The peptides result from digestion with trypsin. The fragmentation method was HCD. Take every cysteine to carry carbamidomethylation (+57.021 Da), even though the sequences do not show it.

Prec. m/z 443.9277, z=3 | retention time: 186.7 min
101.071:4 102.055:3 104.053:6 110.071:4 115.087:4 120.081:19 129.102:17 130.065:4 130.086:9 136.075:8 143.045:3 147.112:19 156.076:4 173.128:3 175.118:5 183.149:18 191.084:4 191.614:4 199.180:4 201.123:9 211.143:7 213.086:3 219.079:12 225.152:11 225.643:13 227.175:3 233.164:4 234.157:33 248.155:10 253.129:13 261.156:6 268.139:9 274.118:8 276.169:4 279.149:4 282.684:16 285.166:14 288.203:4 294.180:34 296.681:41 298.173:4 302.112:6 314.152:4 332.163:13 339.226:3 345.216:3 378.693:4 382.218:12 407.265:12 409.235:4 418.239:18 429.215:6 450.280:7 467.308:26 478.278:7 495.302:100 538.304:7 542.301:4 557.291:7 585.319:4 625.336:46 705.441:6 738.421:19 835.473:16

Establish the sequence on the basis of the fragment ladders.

In neutral form, the 3+ precursor at m/z 443.9277 has a mass of 1328.761 Da.

The y series goes from the C-terminus, and its starting value is water plus a proton (19.018):
y1 147.112: +128.094 = K
y2 294.180: +147.068 = F
y3 407.265: +113.085 = L/I
y4 538.304: +131.039 = M
y5 625.336: +87.032 = S
y6 738.421: +113.085 = L/I
y7 835.473: +97.052 = P
Gap from the last y ion to MH+: 494.30 = a gap, left open

Reading from the N-terminal end, the b series starts at a proton (1.007):
b2 285.166: +284.159 = a gap consistent with Q + R
b3 382.218: +97.052 = P
b4 495.302: +113.084 = L/I
b6 705.441: +210.139 = a gap consistent with L/I + P

Reading, N- to C-terminus: <284.159>PLPLSMLFK (unresolved stretches are given as masses). I and L are not distinguished.

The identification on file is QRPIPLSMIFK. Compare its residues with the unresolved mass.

284.159 Da is QR, whose residues add up to 284.160.
The whole peptide comes to 1328.764 Da, against 1328.761 measured.

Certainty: very strong
Fragment annotation:
a1 101.071
imm M 104.053
imm F 120.081
y1-H2O 129.102
y1-NH3 130.086
y1 147.112
int. LS-CO 173.128
int. PI-CO 183.149
int. SM-CO 191.084
b3^2+ 191.614
int. LS 201.123
int. PI 211.143
int. SM 219.079
b4^2+ 248.155
b2-NH3 268.139
y2-H2O 276.169
b2 285.166
y2 294.180
b5^2+ 296.681
int. PLS 298.173
int. LSM-H2O 314.152
int. LSM 332.163
b3 382.218
y3 407.265
y7-H2O^2+ 409.235
y7^2+ 418.239
int. PLSM 429.215
a4 467.308
b4-NH3 478.278
b4 495.302
y4 538.304
int. PLSMI 542.301
y5 625.336
b6 705.441
y6 738.421
y7 835.473